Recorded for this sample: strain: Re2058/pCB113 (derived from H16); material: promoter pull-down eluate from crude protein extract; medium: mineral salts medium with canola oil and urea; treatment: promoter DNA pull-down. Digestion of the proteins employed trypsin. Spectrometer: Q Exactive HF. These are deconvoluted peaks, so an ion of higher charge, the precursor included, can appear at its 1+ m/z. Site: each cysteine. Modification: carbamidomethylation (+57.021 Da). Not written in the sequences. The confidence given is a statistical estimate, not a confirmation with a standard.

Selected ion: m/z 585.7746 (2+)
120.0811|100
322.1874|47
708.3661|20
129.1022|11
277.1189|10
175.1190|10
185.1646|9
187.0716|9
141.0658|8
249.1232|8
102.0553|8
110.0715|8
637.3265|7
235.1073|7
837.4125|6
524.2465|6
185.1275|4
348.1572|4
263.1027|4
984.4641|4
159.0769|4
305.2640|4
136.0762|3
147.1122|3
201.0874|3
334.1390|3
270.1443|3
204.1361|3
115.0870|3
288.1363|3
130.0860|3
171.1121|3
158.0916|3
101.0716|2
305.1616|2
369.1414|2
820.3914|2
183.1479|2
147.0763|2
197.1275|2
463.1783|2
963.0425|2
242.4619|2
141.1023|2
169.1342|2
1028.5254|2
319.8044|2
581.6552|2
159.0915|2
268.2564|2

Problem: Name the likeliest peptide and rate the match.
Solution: ADFEALSDFR (almost certain, 99%)

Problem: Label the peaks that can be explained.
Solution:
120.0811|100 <imm(F)>
322.1874|47 <y2>
708.3661|20 <y6>
129.1022|11 <n/a>
277.1189|10 <int FE>
175.1190|10 <y1>
185.1646|9 <n/a>
187.0716|9 <b2>
141.0658|8 <n/a>
249.1232|8 <int FE-CO>
102.0553|8 <imm(E)>
110.0715|8 <n/a>
637.3265|7 <y5>
235.1073|7 <int DF-CO>
837.4125|6 <y7>
524.2465|6 <y4>
185.1275|4 <int AL>
348.1572|4 <int FEA>
263.1027|4 <int DF>
984.4641|4 <n/a>
159.0769|4 <a2>
305.2640|4 <n/a>
136.0762|3 <n/a>
147.1122|3 <n/a>
201.0874|3 <int EA>
334.1390|3 <b3>
270.1443|3 <n/a>
204.1361|3 <n/a>
115.0870|3 <n/a>
288.1363|3 <n/a>
130.0860|3 <n/a>
171.1121|3 <n/a>
158.0916|3 <y1-NH3>
101.0716|2 <n/a>
305.1616|2 <y2-NH3>
369.1414|2 <n/a>
820.3914|2 <y7-NH3>
183.1479|2 <n/a>
147.0763|2 <n/a>
197.1275|2 <n/a>
463.1783|2 <b4>
963.0425|2 <n/a>
242.4619|2 <n/a>
141.1023|2 <n/a>
169.1342|2 <n/a>
1028.5254|2 <n/a>
319.8044|2 <n/a>
581.6552|2 <n/a>
159.0915|2 <n/a>
268.2564|2 <n/a>

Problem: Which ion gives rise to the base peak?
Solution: The annotation at m/z 120.0811 is imm(F), which stands for the immonium ion of phenylalanine.